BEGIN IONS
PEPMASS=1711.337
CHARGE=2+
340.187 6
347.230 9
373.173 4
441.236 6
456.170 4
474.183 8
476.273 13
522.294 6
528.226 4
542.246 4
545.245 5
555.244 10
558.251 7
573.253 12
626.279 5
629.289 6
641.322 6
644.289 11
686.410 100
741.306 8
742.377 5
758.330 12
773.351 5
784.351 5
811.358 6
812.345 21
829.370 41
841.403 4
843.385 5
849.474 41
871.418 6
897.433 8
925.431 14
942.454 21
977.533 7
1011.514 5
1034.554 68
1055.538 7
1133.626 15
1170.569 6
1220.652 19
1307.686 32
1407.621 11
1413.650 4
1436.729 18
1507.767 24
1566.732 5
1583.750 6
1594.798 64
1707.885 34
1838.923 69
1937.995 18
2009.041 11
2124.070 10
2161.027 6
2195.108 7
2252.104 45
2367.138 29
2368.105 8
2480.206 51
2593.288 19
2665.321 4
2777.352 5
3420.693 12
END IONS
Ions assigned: y3 +TVK (347.230), y4 +E (476.273), y6 +PI (686.410), y7 +Y (849.474), y8 +Q (977.533), y9 +G (1034.554), y10 +V (1133.626), y11 +S (1220.652), y12 +S (1307.686), y13 +E (1436.729), y14 +A (1507.767), y15 +S (1594.798), y16 +L (1707.885), y17 +M (1838.923), y18 +V (1937.995), y19 +A (2009.041), y20 +D (2124.070), y21 +A (2195.108), y22 +G (2252.104), y23 +D (2367.138), y24 +L (2480.206), y25 +I (2593.288), b5 (474.183), b6 +V (573.253), b7 +A (644.289), b8 +N (758.330), b9 +A (829.370), b10 +I (942.454), b11 +L (1055.538), b12 +D (1170.569), b15 +GAD (1413.650), b17 +AV (1583.750), b5-H2O (456.170), b6-H2O (555.244), b7-H2O (626.279), b8-NH3 (741.306), b9-H2O (811.358), b9-NH3 (812.345), b10-NH3 (925.431), b17-NH3 (1566.732), internal PIE (340.187), internal ASDV (373.173), internal PIET (441.236)
Peptide: AEASDVANAILDGADAVMLSAESSVGQYPIETVK
ID confidence: high, 99%
PTMs: none | Elemental formula: C146H237N37O55S | Calculated monoisotopic mass: 3420.6606 Da | Share of listed intensity explained: 88% | Bonds covered: 26 of 33 | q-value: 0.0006 | Organism: Streptomyces rimosus | Neutral mass: 3420.659 Da | Order not shown by the fragments: A1-D5, P29-I30, T32-K34

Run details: Organism of origin: Streptomyces rimosus subsp. rimosus. Experimental condition: material: cells. Protease for the digest: trypsin. Instrument = Q Exactive HF. Fragment m/z values are singly charged equivalents where a charge could be assigned, and as recorded otherwise.